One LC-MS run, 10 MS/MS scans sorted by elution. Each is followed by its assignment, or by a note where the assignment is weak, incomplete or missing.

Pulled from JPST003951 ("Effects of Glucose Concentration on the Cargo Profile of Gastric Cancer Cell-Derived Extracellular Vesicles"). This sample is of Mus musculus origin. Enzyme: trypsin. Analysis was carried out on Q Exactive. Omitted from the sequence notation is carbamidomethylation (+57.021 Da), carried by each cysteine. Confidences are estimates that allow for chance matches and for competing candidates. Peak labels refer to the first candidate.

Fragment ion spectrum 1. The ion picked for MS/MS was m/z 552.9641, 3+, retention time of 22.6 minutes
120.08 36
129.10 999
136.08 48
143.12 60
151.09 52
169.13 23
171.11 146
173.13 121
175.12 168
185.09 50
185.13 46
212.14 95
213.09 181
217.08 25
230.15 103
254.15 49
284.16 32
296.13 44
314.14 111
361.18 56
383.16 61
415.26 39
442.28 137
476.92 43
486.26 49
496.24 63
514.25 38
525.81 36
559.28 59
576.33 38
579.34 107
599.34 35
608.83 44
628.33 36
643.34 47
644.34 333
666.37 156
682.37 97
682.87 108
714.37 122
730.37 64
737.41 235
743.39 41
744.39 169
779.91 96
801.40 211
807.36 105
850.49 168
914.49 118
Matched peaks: 175.12 = y1 | 643.34 = y5 | 730.37 = y6 | 801.40 = y7 | 914.49 = y8 | 714.37 = y13++ | 230.15 = b2 | 743.39 = b7 | 442.28 = y4-CH4SO | 579.34 = y5-CH4SO | 666.37 = y6-CH4SO | 737.41 = y7-CH4SO | 850.49 = y8-CH4SO | 682.37 = y13-CH4SO++ | 212.14 = b2-H2O | 682.87 = y13-CH4SO++ 13C
What it could be:
1. KTPDTSLLASHM(+15.99)LAR	probable, 90%
Theoretical neutral mass: 1655.8665 Da | Precursor mass error: +2.4 ppm | Taxon: Mus musculus

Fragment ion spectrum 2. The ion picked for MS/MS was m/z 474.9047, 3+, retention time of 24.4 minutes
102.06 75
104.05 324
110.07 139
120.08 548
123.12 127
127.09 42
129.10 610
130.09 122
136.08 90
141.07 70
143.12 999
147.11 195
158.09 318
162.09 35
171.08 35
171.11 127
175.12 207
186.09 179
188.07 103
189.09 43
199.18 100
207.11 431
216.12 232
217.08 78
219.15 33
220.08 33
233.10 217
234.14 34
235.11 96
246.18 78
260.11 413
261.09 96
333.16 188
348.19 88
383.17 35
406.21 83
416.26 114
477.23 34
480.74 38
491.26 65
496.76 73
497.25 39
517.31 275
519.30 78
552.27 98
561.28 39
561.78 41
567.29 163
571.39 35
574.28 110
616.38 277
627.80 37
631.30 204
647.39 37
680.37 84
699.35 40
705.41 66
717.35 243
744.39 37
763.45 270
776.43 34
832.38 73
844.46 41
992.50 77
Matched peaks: 147.11 = y1 | 246.18 = y2 | 406.21 = y3 | 519.30 = y4 | 647.39 = y5 | 776.43 = y6 | 992.50 = y8 | 496.76 = y8++ | 561.28 = y9++ | 171.11 = b2 | 129.10 = y1-H2O | 130.09 = y1-NH3 | 552.27 = y9-H2O++ | 143.12 = a2 | 102.06 = immonium E | 104.05 = immonium M | 561.78 = y9++ 13C
What it could be:
1. GLMESEEKLCVK	secure, 99%
Theoretical neutral mass: 1421.6894 Da | Precursor mass error: +2.0 ppm | Taxon: Mus musculus
Another precursor seems to contribute: STHGLAILGPENSK (3+), giving 189.09 = b2 | 234.14 = y2 | 348.19 = y3 | 383.17 = b4 | 477.23 = y4 | 567.29 = b6 | 574.28 = y5 | 631.30 = y6 | 680.37 = b7 | 744.39 = y7

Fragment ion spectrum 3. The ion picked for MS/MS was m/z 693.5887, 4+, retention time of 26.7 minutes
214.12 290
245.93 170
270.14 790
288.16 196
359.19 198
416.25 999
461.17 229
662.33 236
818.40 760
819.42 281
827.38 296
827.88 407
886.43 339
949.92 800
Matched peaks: 416.25 = y4 | 288.16 = b3 | 359.19 = b4 | 270.14 = b3-H2O | 827.88 = b16-H2O++ | 214.12 = int. VN
What it could be:
1. STVAVNMSDLGSQPREDREPADPATK	uncertain, 60%
2. other	uncertain, 40%

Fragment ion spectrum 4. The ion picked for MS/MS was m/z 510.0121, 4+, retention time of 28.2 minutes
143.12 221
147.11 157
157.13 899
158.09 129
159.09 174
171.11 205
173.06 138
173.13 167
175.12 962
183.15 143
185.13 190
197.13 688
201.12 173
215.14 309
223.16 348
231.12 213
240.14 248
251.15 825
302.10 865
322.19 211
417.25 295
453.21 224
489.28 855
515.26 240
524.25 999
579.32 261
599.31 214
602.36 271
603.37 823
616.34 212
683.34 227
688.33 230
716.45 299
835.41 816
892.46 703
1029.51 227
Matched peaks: 175.12 = y1 | 417.25 = y3 | 616.34 = y5 | 892.46 = y7 | 1029.51 = y8 | 515.26 = y8++ | 251.15 = b2 | 453.21 = b4 | 524.25 = b5 | 158.09 = y1-NH3 | 599.31 = y5-NH3 | 223.16 = a2
What it could be:
1. HLSDAINEKHFEQAIER	secure, 99%
Theoretical neutral mass: 2036.0076 Da | Precursor mass error: +5.8 ppm | Taxon: Mus musculus

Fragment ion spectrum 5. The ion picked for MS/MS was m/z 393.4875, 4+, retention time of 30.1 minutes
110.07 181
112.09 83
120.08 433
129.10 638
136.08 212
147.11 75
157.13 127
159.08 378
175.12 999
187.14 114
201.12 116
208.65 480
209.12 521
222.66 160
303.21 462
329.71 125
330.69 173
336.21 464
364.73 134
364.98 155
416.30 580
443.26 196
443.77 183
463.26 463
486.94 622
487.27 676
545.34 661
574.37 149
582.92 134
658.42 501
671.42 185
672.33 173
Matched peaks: 175.12 = y1 | 303.21 = y2 | 416.30 = y3 | 208.65 = y3++ | 545.34 = y4 | 112.09 = immonium R-NH3
What it could be:
1. SKELNLVLEEIKR	favoured, 80%
2. SKELNLVELEIKR	outside chance, 5%
These differ by one swap of neighbours.

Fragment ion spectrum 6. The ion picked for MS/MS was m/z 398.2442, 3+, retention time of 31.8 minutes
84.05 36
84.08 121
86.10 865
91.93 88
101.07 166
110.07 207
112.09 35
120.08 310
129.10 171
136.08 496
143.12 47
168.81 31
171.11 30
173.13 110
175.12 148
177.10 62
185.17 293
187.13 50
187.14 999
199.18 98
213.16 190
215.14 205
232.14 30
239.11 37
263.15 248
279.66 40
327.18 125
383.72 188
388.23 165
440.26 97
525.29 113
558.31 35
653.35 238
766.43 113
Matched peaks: 175.12 = y1 | 232.14 = y2 | 388.23 = y4 | 525.29 = y5 | 263.15 = y5++ | 653.35 = y7 | 327.18 = y7++ | 766.43 = y8 | 383.72 = y8++ | 440.26 = y9++ | 215.14 = b2 | 187.14 = a2 | 143.12 = int. LG-CO | 171.11 = int. LG | 185.17 = int. LV-CO | 213.16 = int. LV | 86.10 = immonium L/I | 110.07 = immonium H | 112.09 = immonium R-NH3
What it could be:
1. TLVLLGAHGVGR	secure, 99%
Theoretical neutral mass: 1191.7088 Da | Precursor mass error: +1.7 ppm | Taxon: Mus musculus

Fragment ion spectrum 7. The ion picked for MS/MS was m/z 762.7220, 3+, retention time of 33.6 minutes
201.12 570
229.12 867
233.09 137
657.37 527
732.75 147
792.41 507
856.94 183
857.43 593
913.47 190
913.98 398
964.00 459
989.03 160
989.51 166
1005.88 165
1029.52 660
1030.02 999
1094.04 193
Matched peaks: 657.37 = y6 | 792.41 = y14++ | 856.94 = y15++ | 913.47 = y16++ | 964.00 = y17++ | 1094.04 = y19++ | 229.12 = b2 | 1029.52 = b9 | 201.12 = a2 | 233.09 = int. MT | 913.98 = y16++ 13C
What it could be:
1. VEMTLEVLNEREADERPAGK	probable, 90%
Theoretical neutral mass: 2285.1322 Da | Precursor mass error: +5.2 ppm | Taxon: Mus musculus

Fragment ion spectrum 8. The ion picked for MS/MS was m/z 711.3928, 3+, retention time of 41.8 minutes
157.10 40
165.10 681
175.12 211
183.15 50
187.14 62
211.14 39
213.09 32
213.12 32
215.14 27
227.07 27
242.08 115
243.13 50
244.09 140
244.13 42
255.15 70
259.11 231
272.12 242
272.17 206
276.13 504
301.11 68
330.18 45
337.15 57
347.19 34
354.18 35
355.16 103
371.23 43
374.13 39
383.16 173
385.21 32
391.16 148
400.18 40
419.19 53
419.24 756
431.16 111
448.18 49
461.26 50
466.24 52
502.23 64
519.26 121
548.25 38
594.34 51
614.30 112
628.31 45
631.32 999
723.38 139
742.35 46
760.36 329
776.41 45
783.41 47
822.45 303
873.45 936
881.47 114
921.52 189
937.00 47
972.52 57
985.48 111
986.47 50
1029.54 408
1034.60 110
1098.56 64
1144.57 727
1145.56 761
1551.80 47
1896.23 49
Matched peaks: 175.12 = y1 | 466.24 = y3 | 594.34 = y4 | 723.38 = y5 | 822.45 = y6 | 921.52 = y7 | 461.26 = y7++ | 1034.60 = y8 | 1551.80 = y13 | 776.41 = y13++ | 881.47 = y15++ | 371.23 = b3 | 985.48 = b9 | 1098.56 = b10 | 937.00 = y16-H2O++
What it could be:
1. KLEPISSDDLLVVEKYQR	probable, 90%
Theoretical neutral mass: 2131.1525 Da | Precursor mass error: +1.9 ppm | Taxon: Mus musculus

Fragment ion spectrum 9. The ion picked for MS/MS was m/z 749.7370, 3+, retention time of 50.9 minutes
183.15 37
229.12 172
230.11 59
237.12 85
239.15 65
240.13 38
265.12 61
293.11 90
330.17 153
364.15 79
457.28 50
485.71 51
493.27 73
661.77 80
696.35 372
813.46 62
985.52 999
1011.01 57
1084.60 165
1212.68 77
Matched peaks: 985.52 = y8 | 493.27 = y8++ | 1084.60 = y9 | 1212.68 = y10 | 813.46 = y14++ | 229.12 = b2 | 330.17 = b3 | 230.11 = int. TQ | 237.12 = int. TY-CO | 265.12 = int. TY | 293.11 = int. YE | 364.15 = int. YEA | 457.28 = int. TQKV
What it could be:
1. LDTYEALTQKVPQLNQMVR	probable, 90%
Theoretical neutral mass: 2246.1729 Da | Precursor mass error: +7.2 ppm | Taxon: Mus musculus

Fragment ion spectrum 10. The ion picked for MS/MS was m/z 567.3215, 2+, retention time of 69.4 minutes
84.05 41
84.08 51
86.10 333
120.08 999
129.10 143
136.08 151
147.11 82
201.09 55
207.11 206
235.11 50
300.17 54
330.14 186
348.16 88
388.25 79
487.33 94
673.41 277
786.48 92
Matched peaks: 147.11 = y1 | 388.25 = y3 | 487.33 = y4 | 673.41 = y5 | 786.48 = y6 | 201.09 = b2 | 348.16 = b3 | 129.10 = y1-H2O | 330.14 = b3-H2O | 207.11 = int. SF-CO | 235.11 = int. SF | 300.17 = int. IW | 84.05 = immonium Q-NH3 | 84.08 = immonium K-NH3 | 86.10 = immonium L/I | 120.08 = immonium F
What it could be:
1. (+42.01)-ASFIWVQLK	secure, 99%
Theoretical neutral mass: 1132.6281 Da | Precursor mass error: +0.3 ppm | Taxon: Mus musculus